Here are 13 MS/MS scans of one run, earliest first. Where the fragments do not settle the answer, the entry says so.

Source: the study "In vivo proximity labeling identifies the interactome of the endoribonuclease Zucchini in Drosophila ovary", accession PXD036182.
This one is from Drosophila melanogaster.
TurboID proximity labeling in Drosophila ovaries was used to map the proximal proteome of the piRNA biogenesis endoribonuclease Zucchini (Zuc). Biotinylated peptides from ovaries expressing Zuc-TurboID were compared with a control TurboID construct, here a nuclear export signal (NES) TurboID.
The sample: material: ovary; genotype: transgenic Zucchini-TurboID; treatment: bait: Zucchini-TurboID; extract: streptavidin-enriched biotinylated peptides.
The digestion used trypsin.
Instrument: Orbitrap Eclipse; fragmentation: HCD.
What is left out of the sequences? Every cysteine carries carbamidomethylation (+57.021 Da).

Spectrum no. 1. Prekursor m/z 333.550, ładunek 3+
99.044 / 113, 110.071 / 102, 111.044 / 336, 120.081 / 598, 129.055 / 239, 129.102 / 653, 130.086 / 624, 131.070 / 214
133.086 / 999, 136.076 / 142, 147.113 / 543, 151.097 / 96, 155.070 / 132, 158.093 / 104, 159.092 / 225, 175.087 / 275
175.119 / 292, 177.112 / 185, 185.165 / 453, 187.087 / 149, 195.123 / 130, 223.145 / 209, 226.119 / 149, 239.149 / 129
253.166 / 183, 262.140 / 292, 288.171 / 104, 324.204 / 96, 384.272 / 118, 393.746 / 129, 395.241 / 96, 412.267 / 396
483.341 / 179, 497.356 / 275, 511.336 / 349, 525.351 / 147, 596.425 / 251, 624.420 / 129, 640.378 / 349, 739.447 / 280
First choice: LVLRAAIDK (confidence 0.99)
Modified residues: none; Residues whose order the peaks leave open: L1-V2, L3-A6
Assignments: y(1)-H2O at 129.102, y(1)-NH3 at 130.086, y(1) at 147.113, a(2) at 185.165, y(2) at 262.140, y(7)++ at 393.746, int(LRAA) at 412.267, a(6) at 596.425, b(6) at 624.420

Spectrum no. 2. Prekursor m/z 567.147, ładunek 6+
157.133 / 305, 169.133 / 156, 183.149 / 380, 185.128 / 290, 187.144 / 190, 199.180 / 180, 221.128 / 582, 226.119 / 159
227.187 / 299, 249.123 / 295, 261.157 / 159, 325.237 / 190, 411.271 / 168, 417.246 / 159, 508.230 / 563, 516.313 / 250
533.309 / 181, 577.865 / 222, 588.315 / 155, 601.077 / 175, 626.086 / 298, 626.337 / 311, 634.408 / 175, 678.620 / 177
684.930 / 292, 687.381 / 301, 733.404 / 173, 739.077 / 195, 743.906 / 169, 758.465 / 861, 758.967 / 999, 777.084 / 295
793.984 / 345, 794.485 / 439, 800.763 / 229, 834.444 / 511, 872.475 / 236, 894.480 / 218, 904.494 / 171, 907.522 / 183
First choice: TFNKPVPITADQAVKFANYFLSRRSVQTAK (confidence 0.60)
Assignments: a(2) at 221.128, b(2) at 249.123, b(5) at 588.315, b(6) at 687.381, y(20)+++ at 777.084, y(21)+++ at 800.763, y(22)+++ at 834.444, y(15)++ at 894.480, y(24)+++ at 904.494

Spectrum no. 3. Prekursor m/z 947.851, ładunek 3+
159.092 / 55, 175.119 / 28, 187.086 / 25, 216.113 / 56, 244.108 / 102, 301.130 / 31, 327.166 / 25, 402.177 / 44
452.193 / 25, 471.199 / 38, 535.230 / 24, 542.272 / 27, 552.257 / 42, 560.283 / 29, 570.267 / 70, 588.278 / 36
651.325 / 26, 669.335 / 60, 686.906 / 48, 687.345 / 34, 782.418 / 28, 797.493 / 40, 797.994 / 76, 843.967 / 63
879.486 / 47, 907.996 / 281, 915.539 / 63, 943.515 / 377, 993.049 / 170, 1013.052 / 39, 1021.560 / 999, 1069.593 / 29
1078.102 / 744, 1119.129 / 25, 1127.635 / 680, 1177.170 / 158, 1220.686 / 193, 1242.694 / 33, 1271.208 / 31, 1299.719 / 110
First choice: GWGTSVVIGVAGAGQEISTRPFQLVVGR (confidence 0.99)
Modified residues: none; Protein's organism: Drosophila melanogaster; Residues whose order the peaks leave open: G1-W2, G14-E16, I17-R20, P21-G27
Assignments: imm. W at 159.092, y(1) at 175.119, a(2) at 216.113, b(2) at 244.108, b(3) at 301.130, b(4) at 402.177, b(5)-H2O at 471.199, a(6) at 560.283, b(6)-H2O at 570.267, b(6) at 588.278, b(7)-H2O at 669.335, y(12)++ at 686.906, b(7) at 687.345, b(8)-H2O at 782.418, y(15)++ at 843.967, y(16)++ at 879.486, y(17)++ at 907.996, y(8) at 915.539, y(18)++ at 943.515, y(19)++ at 993.049, y(20)-NH3++ at 1013.052, y(20)++ at 1021.560, y(21)-NH3++ at 1069.593, y(21)++ at 1078.102, y(22)-NH3++ at 1119.129, y(22)++ at 1127.635, y(23)++ at 1177.170, y(24)++ at 1220.686, y(11)-NH3 at 1242.694, y(25)++ at 1271.208, y(26)++ at 1299.719

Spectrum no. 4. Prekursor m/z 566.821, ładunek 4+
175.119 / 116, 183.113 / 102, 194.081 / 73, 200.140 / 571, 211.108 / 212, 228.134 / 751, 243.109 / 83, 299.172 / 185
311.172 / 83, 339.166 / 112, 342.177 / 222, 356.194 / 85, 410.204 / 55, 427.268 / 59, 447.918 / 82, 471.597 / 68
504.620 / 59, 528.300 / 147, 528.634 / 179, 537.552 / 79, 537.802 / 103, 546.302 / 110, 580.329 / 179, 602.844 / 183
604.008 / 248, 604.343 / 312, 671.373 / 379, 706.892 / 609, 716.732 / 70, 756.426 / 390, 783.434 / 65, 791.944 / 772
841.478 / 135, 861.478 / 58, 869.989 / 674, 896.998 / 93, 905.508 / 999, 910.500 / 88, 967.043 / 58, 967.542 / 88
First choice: VQNIAGVAVAHINGFISELRR (confidence 0.99)
Modified residues: none; Residues whose order the peaks leave open: V1-Q2, N13-R20
Assignments: y(1) at 175.119, a(2) at 200.140, b(2)-NH3 at 211.108, b(2) at 228.134, int(QN) at 243.109, int(NIA) at 299.172, b(3) at 342.177, int(QNI) at 356.194, y(11)+++ at 447.918, y(12)+++ at 471.597, y(13)+++ at 504.620, y(14)+++ at 528.300, y(14)+++ isotope at 528.634, y(9)++ at 546.302, y(16)+++ at 580.329, y(10)++ at 602.844, y(17)+++ at 604.008, y(17)+++ isotope at 604.343, y(11)++ at 671.373, y(12)++ at 706.892, y(13)++ at 756.426, y(14)-NH3++ at 783.434, y(14)++ at 791.944, y(15)++ at 841.478, y(16)-NH3++ at 861.478, y(16)++ at 869.989, y(17)-NH3++ at 896.998, y(17)++ at 905.508

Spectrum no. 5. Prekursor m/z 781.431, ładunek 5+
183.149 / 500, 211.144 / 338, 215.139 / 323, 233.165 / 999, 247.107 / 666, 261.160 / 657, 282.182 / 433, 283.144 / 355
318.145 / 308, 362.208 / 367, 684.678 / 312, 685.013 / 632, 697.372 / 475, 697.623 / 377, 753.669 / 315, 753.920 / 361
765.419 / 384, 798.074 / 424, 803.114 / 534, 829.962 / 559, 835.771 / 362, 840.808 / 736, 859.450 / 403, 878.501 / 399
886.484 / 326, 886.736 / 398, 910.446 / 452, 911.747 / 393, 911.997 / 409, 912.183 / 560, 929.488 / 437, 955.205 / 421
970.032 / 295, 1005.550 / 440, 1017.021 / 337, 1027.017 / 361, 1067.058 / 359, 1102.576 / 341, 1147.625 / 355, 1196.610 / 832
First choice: FITPEPDQLQTLIINAVAHKTGVRVLSTEPTADSIK (confidence 0.90)
Modified residues: none; Residues whose order the peaks leave open: F1-I2, P4-Q10, N15-V17, H19-K36
Assignments: a(2) at 233.165, b(2) at 261.160, b(3) at 362.208, y(22)+++ at 765.419, y(23)+++ at 803.114, y(24)+++ at 840.808, y(25)+++ at 878.501, y(26)+++ at 912.183, y(18)++ at 970.032, y(19)++ at 1005.550, y(22)++ at 1147.625

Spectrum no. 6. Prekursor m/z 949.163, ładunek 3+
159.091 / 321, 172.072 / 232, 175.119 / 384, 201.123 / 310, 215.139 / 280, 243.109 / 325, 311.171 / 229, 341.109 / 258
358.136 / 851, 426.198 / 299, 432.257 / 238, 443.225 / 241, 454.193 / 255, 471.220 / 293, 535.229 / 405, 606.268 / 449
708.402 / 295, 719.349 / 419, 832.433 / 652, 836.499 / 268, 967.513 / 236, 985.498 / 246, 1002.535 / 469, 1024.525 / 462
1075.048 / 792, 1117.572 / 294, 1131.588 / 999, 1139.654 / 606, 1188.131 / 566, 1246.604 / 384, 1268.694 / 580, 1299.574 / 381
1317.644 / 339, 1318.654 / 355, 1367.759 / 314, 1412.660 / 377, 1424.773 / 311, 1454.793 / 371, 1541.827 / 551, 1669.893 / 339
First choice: NGADIILTNTYQSSVEGFVKYLGVTR (confidence 0.99)
Modified residues: none; Residues whose order the peaks leave open: N1-G2, T10-Y11, G17-V19, Y21-L22, G23-T25
Assignments: b(2) at 172.072, y(1) at 175.119, int(VT) at 201.123, int(LT) at 215.139, b(3) at 243.109, b(4)-NH3 at 341.109, b(4) at 358.136, y(4) at 432.257, a(5) at 443.225, b(5)-NH3 at 454.193, b(5) at 471.220, y(6) at 708.402, y(7) at 836.499, y(17)++ at 967.513, y(18)++ at 1024.525, y(19)++ at 1075.048, y(20)++ at 1131.588, y(10) at 1139.654, y(21)++ at 1188.131, y(11) at 1268.694, y(12) at 1367.759, y(13) at 1454.793, y(14) at 1541.827, y(15) at 1669.893

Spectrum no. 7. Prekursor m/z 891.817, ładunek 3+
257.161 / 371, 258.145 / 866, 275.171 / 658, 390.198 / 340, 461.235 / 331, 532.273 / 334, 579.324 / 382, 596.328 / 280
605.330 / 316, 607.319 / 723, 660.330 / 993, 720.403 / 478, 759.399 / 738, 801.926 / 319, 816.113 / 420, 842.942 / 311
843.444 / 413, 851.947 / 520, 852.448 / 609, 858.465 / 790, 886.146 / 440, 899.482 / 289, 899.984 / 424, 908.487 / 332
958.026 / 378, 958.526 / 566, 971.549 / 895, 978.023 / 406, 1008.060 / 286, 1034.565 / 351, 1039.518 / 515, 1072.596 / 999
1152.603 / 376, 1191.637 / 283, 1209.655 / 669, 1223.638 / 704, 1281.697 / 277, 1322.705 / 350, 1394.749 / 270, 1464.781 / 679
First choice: IDLGAHIDGFIAVAAHTIVVGAAADQK (confidence 0.99)
Modified residues: none; Residues whose order the peaks leave open: I1-H6, D8-F10, G21-A22, Q26-K27
Assignments: y(2)-H2O at 257.161, y(2)-NH3 at 258.145, y(2) at 275.171, y(3) at 390.198, y(4) at 461.235, y(5) at 532.273, a(6) at 579.324, y(12)-H2O++ at 596.328, y(12)++ at 605.330, b(6) at 607.319, y(7) at 660.330, b(7) at 720.403, y(8) at 759.399, b(17)-H2O++ at 842.942, b(17)-H2O++ isotope at 843.444, b(17)++ at 851.947, b(17)++ isotope at 852.448, y(9) at 858.465, precursor-NH3+++ at 886.146, b(18)-H2O++ at 899.482, b(18)-H2O++ isotope at 899.984, b(18)++ at 908.487, b(19)++ at 958.026, b(19)++ isotope at 958.526, y(10) at 971.549, b(10) at 1039.518, y(11) at 1072.596, b(11) at 1152.603, y(12)-H2O at 1191.637, y(12) at 1209.655, b(12) at 1223.638, b(13) at 1322.705, b(15) at 1464.781

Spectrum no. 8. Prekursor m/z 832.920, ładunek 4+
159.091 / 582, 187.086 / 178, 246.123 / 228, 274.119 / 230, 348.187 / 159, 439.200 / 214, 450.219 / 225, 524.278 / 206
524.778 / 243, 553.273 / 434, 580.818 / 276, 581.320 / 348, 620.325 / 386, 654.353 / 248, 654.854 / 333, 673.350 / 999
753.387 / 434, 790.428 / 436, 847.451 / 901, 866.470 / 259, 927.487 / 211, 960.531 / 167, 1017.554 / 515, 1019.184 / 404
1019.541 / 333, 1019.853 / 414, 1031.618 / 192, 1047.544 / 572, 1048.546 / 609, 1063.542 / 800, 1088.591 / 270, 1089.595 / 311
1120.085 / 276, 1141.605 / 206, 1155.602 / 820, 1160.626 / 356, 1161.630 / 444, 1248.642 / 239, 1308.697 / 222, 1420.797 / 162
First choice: SWSPFIRQSALFARYVTDIAWCPLDSNK (confidence 0.90)
Modified residues: only the fixed ones; Protein's organism: Drosophila melanogaster; Residues whose order the peaks leave open: S1-W2, S3-D18, P23-D25, S26-K28
Assignments: imm. W at 159.091, a(2) at 246.123, b(2) at 274.119, y(3) at 348.187, y(6) at 673.350, y(26)+++ at 1019.184, b(18)++ at 1063.542, b(19)++ at 1120.085, b(20)++ at 1155.602, b(21)++ at 1248.642

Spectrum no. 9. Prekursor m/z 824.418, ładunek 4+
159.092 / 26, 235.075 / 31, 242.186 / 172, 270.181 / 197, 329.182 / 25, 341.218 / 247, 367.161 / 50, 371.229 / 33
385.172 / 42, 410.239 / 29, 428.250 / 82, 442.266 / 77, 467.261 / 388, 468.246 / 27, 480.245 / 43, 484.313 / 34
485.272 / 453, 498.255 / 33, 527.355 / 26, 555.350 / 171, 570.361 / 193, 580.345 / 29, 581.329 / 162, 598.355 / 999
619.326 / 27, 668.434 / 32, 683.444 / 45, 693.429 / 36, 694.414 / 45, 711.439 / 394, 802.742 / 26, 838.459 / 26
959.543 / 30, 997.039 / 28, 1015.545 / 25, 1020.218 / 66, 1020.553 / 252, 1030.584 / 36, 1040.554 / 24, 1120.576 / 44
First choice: (-17.03)-QTATLIFMHGLGDTGHGWSSALAAIRPPFMK (confidence 0.60)
Assignments: imm. W at 159.092, b(4)-H2O at 367.161, b(4) at 385.172, b(5)-H2O at 480.245, b(5) at 498.255, y(5) at 619.326, y(23)+++ at 802.742, y(8) at 959.543, y(9) at 1030.584

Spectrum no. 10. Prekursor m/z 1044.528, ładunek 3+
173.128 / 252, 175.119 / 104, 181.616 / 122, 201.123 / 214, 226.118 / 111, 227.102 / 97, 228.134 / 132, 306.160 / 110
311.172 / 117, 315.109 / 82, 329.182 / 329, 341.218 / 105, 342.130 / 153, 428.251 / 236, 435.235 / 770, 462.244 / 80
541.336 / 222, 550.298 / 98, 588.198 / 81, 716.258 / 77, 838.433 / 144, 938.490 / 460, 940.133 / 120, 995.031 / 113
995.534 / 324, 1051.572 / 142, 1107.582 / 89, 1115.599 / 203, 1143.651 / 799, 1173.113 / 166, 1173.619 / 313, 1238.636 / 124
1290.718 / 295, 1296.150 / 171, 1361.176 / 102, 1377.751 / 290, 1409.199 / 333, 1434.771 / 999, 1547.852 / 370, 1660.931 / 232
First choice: SLNPEDMDQLISISGMVIRSSNVIPEMR (confidence 0.90)
Modified residues: none; Protein's organism: Drosophila melanogaster; Residues whose order the peaks leave open: S1-L2, P4-E5, S12-I13, S14-E26
Assignments: a(2) at 173.128, y(1) at 175.119, b(2) at 201.123, y(2) at 306.160, int(PED) at 342.130, int(PEDMD) at 588.198, int(PEDMDQ) at 716.258, y(15)++ at 838.433, y(17)++ at 938.490, y(18)++ at 995.031, y(19)++ at 1051.572, y(20)++ at 1115.599, y(21)++ at 1173.113, y(21)++ isotope at 1173.619, y(22)++ at 1238.636, y(23)++ at 1296.150, y(25)++ at 1409.199

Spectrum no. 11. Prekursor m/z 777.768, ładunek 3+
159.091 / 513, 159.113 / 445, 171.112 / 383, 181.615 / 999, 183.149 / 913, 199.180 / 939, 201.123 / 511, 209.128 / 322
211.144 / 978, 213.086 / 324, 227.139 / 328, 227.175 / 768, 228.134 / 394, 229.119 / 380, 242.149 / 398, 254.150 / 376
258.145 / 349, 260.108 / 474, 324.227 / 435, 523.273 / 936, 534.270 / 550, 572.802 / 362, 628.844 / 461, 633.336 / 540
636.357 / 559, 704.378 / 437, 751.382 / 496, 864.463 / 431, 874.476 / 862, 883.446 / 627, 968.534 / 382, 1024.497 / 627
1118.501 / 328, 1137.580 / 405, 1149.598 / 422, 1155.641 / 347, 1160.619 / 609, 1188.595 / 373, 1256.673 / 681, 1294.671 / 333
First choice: LIPLLPDYIGVLCIDLPGHGR (confidence 0.45) or LIPLLPDYLGVLCIDLPGHGR (confidence 0.45)
Assignments (top candidate): a(2) at 199.180, b(2) at 227.175, b(3) at 324.227, y(5) at 523.273, y(6) at 636.357, y(7) at 751.382, y(8) at 864.463, y(9) at 1024.497, y(10) at 1137.580

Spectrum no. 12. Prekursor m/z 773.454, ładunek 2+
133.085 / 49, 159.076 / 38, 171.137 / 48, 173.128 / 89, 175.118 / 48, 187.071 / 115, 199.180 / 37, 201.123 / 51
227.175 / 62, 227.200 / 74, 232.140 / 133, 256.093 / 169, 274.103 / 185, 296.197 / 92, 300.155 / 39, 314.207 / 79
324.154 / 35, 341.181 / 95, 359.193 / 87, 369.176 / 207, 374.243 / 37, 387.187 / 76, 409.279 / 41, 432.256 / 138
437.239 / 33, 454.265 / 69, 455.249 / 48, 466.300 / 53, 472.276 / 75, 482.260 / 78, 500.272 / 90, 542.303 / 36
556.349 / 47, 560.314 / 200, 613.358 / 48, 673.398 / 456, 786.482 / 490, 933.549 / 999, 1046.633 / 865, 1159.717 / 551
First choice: GESILLFLIQTVGR (confidence 0.99)
Modified residues: none; Protein's organism: Drosophila melanogaster; Residues whose order the peaks leave open: G1-E2, T11-V12
Assignments: a(2) at 159.076, int(SI-CO) at 173.128, y(1) at 175.118, b(2) at 187.071, int(IL-CO) at 199.180, int(SI) at 201.123, int(IL) at 227.175, y(2) at 232.140, b(3)-H2O at 256.093, b(3) at 274.103, int(SIL-H2O) at 296.197, int(SIL) at 314.207, a(4) at 359.193, b(4)-H2O at 369.176, int(LLF) at 374.243, b(4) at 387.187, y(4) at 432.256, a(5) at 472.276, b(5)-H2O at 482.260, b(5) at 500.272, y(5)-H2O at 542.303, y(5) at 560.314, b(6) at 613.358, y(6) at 673.398, y(7) at 786.482, y(8) at 933.549, y(9) at 1046.633, y(10) at 1159.717

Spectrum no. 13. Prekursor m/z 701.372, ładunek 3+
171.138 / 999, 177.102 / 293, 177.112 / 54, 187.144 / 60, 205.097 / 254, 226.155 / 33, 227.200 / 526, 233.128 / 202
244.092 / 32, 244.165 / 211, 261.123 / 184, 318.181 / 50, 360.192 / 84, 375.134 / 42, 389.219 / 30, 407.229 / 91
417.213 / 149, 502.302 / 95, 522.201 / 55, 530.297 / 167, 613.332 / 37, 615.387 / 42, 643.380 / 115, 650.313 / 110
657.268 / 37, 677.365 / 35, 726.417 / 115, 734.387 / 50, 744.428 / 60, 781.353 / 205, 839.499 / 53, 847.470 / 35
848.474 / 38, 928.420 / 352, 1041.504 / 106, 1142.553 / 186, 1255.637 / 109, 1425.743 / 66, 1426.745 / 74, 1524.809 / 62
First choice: GFLPYVGIITIFMNEYPK (confidence 0.99)
Modified residues: none; Protein's organism: Drosophila melanogaster; Residues whose order the peaks leave open: G1-F2, P4-Y5, N14-E15, P17-K18
Assignments: a(2) at 177.102, b(2) at 205.097, y(2)-H2O at 226.155, int(PY-CO) at 233.128, int(NE) at 244.092, y(2) at 244.165, int(PY) at 261.123, b(3) at 318.181, int(PYV) at 360.192, int(MNE) at 375.134, y(3)-H2O at 389.219, y(3) at 407.229, int(PYVG) at 417.213, int(FMNE) at 522.201, int(PYVGI) at 530.297, int(PYVGII) at 643.380, y(5) at 650.313, b(6) at 677.365, b(7) at 734.387, y(6) at 781.353, b(8) at 847.470, y(7) at 928.420, y(8) at 1041.504, y(9) at 1142.553, y(10) at 1255.637, y(12) at 1425.743, y(12) isotope at 1426.745, y(13) at 1524.809